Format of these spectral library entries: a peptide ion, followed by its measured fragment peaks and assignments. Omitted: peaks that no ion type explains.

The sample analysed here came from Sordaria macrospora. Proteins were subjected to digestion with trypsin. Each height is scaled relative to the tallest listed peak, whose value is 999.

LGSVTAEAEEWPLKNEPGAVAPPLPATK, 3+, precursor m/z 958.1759
211.144	56	internal PL
226.119	78	internal PGA
240.133	105	b3-H2O+
248.161	43	y2+
258.145	95	b3+
270.145	33	internal PAT
308.197	50	internal PPL
325.188	38	internal PGAV
339.200	47	b4-H2O+
339.241	47	internal PLK
396.224	64	internal PGAVA
416.251	346	y4+
440.252	37	b5-H2O+
511.290	30	b6-H2O+
582.325	126	internal PLKNE
626.388	66	y6+
705.432	45	y7-H2O+
723.440	999	y7+
794.478	329	y8+
893.547	98	y9+
964.575	37	y10+
987.458	42	b10+
1021.605	82	y11+
1118.657	606	y12+
1155.531	32	b11-H2O+
1163.602	47	b23-H2O++
1173.556	48	b11+
1247.684	45	y13+
1361.745	97	y14+
1699.960	158	y17+
1754.869	81	b16+
1886.038	130	y18+
2415.248	109	y23+
Match probability: 99%

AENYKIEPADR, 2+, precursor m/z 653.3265
112.087	32	immonium R-NH3
136.076	95	immonium Y
173.092	111	a2+
175.119	355	y1+
201.087	234	b2+
226.082	24	internal EN-H2O
244.094	33	internal EN
250.119	137	internal NY-CO
278.114	57	internal NY
292.165	127	internal YK
315.129	454	b3+
406.212	41	y7-NH3++
414.733	45	y7++
441.209	46	y4-NH3+
450.196	165	a4+
458.234	682	y4+
478.190	175	b4+
496.260	42	y8++
553.286	217	y9++
569.266	44	y5-H2O+
587.278	539	y5+
617.802	69	y10++
700.362	999	y6+
719.368	163	b6+
828.456	676	y7+
848.399	52	b7+
991.527	224	y8+
1105.552	99	y9+
Match probability: 99%